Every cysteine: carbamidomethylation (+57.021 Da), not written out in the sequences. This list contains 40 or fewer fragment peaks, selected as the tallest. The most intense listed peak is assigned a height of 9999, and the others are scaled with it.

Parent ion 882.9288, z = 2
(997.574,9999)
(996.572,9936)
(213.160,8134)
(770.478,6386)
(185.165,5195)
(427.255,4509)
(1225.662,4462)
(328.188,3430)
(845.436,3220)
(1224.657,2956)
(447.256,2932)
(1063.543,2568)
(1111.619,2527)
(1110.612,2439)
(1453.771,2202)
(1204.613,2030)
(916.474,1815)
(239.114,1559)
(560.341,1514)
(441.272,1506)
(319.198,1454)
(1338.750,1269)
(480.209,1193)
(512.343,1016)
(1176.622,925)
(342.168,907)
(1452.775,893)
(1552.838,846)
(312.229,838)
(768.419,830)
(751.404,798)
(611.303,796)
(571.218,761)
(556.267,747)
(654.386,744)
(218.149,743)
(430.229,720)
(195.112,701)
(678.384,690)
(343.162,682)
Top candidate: (ac)-LGESCIFAPANVTSEK (confidence 35%); alternatively anything else (confidence 65%)
Fragment annotation: 845.436 y8, 916.474 y9, 1063.543 y10, 1176.622 y11, 342.168 b3, 195.112 b2-H2O, 571.218 b5-H2O

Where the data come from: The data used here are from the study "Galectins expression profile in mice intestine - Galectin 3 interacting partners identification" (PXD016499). In terms of species, the sample is from Mus musculus. Jejunum enterocyte lysates (Triton X-100/NP40); lactose-agarose pull-down with on-bead trypsin/LysC digestion, or Gal3-His Ni-NTA pull-down, SDS-PAGE band, in-gel digestion, StageTip desalting; nanoLC-MS/MS on Q Exactive HF-X or Orbitrap Fusion. Conditions of this sample: strain: C57BL/6; material: jejunum enterocytes. Proteins were subjected to digestion with trypsin. The fragmentation method was HCD.